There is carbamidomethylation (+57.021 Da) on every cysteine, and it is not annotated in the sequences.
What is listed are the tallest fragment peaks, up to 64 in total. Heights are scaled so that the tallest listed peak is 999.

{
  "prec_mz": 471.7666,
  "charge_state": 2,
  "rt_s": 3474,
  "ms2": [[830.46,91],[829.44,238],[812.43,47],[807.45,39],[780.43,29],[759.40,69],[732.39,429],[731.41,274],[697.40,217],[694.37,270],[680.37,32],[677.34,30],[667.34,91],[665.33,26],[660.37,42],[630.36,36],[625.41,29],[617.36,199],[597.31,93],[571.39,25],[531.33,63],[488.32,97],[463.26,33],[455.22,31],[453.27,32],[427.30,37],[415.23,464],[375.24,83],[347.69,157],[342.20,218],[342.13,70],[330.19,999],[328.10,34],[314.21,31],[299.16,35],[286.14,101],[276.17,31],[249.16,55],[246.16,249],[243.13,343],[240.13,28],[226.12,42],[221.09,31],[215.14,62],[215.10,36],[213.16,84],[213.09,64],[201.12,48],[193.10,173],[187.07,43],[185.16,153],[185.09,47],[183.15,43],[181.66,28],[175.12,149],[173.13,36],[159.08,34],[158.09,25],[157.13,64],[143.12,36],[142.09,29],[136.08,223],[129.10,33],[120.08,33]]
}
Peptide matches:
1. LPDELVTR, 0.99
Modifications: none; Calculated monoisotopic mass: 941.5182 Da; Error: +0.5 ppm; Backbone bonds with an ion: 7 of 7; Source protein: Hydroxylase (Rv3094c, O05773); Location: 32-39; Taxon: Mycobacterium tuberculosis
Marked peaks: y1-NH3+ 158.09, y1+ 175.12, a2+ 183.15, y2+ 276.17, int. LVT 314.21, int. PDE 342.13, int. ELV 342.20, y3+ 375.24, y7++ 415.23, b4+ 455.22, y4+ 488.32, y5+ 617.36, y6+ 732.39, y7+ 829.44

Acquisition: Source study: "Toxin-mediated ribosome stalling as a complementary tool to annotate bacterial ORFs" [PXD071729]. Sample from Mycobacterium tuberculosis H37Rv. The proteins underwent trypsin digestion. The instrument in this experiment was Orbitrap Eclipse.